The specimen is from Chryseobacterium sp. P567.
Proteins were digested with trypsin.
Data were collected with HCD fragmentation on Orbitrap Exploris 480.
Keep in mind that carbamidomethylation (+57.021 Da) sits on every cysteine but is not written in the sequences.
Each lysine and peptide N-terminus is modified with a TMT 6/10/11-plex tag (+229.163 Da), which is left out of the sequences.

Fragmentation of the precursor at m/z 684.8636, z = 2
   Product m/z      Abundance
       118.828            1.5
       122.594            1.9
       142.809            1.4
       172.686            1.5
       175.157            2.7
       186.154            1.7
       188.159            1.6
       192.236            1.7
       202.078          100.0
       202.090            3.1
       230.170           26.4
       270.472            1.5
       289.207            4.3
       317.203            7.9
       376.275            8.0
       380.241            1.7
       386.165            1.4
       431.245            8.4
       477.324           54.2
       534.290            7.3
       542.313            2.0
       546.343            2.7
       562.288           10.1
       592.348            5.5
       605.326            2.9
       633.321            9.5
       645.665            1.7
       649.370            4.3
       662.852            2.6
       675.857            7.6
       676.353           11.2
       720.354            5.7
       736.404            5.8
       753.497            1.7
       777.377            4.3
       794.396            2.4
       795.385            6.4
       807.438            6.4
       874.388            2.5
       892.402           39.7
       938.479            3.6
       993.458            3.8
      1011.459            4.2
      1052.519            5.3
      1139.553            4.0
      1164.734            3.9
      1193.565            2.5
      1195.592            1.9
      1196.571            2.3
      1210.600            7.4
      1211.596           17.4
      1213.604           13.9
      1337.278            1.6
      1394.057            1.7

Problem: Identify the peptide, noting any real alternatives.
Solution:
1. SNMASGN(+0.98)TK (high)

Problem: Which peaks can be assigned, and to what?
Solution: whole tag 230.170, a1 289.207, b1 317.203, y1 376.275, b2 431.245, y2 477.324, a3 534.290, b3 562.288, y3 592.348, a4 605.326, b4 633.321, y4 649.370, precursor-18^2 675.857, precursor-17^2 676.353, b5 720.354, y5 736.404, b6 777.377, y6 807.438, b7-18 874.388, b7 892.402, y7 938.479, b8 993.458, y8 1052.519

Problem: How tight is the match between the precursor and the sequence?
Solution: The calculated m/z is 684.8633, so the error is +0.4 ppm.